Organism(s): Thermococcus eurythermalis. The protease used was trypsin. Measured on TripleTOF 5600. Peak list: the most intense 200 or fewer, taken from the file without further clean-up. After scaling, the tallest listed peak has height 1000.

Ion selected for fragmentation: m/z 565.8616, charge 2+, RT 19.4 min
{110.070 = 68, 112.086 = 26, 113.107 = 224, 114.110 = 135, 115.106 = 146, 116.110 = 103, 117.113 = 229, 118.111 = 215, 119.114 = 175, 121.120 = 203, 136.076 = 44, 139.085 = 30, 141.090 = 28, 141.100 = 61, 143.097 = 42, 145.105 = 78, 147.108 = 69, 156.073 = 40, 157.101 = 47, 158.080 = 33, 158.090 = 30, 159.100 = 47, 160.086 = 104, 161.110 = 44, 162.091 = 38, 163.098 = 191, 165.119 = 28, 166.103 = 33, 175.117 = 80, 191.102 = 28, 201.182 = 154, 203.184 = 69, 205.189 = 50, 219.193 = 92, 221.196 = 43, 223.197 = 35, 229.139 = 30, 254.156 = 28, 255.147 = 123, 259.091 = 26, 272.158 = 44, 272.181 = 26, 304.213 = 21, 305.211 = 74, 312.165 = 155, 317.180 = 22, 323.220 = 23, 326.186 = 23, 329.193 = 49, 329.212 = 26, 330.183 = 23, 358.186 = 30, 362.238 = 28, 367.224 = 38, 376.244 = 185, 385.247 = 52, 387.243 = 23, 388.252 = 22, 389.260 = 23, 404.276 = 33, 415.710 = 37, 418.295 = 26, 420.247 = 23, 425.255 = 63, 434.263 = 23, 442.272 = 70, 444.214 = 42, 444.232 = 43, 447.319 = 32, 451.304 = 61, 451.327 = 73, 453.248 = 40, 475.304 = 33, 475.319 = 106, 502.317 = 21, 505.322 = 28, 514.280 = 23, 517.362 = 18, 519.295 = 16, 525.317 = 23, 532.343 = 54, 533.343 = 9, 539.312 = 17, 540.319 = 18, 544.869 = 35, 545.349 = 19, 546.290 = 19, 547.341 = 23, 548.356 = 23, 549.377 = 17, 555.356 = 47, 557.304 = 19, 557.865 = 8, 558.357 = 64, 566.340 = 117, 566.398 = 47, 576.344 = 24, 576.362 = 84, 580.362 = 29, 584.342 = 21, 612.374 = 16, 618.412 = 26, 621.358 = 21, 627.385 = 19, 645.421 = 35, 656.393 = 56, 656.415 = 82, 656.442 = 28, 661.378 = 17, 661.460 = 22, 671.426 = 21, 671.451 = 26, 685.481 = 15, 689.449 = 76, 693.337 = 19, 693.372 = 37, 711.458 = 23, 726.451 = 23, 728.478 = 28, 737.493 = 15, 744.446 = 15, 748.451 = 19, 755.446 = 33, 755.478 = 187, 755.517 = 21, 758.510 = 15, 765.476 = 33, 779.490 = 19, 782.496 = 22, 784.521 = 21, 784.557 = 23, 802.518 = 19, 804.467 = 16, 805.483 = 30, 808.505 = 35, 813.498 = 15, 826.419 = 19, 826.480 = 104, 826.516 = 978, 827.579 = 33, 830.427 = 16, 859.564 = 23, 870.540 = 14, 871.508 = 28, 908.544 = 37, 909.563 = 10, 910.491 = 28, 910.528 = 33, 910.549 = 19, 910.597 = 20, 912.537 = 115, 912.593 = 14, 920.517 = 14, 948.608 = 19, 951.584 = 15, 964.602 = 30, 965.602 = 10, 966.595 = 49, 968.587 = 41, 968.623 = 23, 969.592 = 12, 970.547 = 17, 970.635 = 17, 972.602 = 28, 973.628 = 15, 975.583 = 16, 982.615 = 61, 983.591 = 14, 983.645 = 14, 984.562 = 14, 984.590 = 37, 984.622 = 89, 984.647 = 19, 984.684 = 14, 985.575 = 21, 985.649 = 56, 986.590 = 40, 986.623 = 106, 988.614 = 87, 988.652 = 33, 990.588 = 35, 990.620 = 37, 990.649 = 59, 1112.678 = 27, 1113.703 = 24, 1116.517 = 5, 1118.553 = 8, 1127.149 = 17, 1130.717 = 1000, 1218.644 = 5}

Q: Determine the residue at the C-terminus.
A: Arginine (R)

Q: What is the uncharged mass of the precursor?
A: (m/z − 1.00728) × 2 = 1129.709 Da.

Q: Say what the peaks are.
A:
175.117  y1
329.193  y3
442.272  y4
555.356  y5
656.415  y6
755.478  y7
376.244  b1
475.319  b2
576.362  b3
689.449  b4
802.518  b5
859.564  b6
158.090  y1-NH3
255.147  y2-NH3
312.165  y3-NH3
425.255  y4-NH3
558.357  b3-H2O
671.451  b4-H2O
784.521  b5-H2O
447.319  a2
1130.717  precursor
112.086  R-NH3 immonium
305.211  tag ion
113.107  reporter ion
114.110  reporter ion
115.106  reporter ion
116.110  reporter ion
117.113  reporter ion
118.111  reporter ion
119.114  reporter ion
121.120  reporter ion

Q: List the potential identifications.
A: [iTRAQ8plex]-AVTIIGPR
Confidence: confident, 98%
Alternatives: n/a

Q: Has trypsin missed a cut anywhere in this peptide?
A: None present.

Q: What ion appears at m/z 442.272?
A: The ion y4 accounts for m/z 442.272: the last 4 residues (IGPR), charge 1+.

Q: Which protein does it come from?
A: ATPase (TEU_00785, A0A097QR81), residues 37 to 44.

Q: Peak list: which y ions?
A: y1, y3, y4, y5, y6 and y7.